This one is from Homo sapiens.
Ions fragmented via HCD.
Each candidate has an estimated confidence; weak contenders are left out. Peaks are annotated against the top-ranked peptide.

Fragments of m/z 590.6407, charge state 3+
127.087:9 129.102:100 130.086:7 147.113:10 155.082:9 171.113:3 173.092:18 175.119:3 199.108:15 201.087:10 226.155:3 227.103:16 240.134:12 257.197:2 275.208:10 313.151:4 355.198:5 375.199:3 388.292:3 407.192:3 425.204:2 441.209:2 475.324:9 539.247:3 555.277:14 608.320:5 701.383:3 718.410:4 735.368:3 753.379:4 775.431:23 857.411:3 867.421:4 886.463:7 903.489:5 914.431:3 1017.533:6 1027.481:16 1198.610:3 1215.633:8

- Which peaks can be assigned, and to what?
  147.113 y1 +K, 275.208 y2 +K, 388.292 y3 +L, 475.324 y4 +S, 718.410 y6 +QD, 775.431 y7 +G, 903.489 y8 +Q, 1017.533 y9 +N, 1215.633 y11 +PT, 608.320 y11^2, 201.087 b2 +AE, 555.277 b5 +KPE, 753.379 b7 +PT, 867.421 b8 +N, 129.102 y1-H2O, 130.086 y1-NH3, 257.197 y2-H2O, 701.383 y6-NH3, 886.463 y8-NH3, 1198.610 y11-NH3, 735.368 b7-H2O, 173.092 a2, 171.113 PT-CO internal, 199.108 PT internal, 226.155 KP internal, 227.103 PE internal, 313.151 PTN internal, 355.198 EKP internal, 425.204 PEPT internal, 441.209 PTNQ internal, 539.247 PEPTN internal

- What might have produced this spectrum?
  AEKPEPTNQGQDSLKK
Confidence: near certain, 99%

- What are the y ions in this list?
  y1, y2, y3, y4, y6, y7, y8, y9 and y11.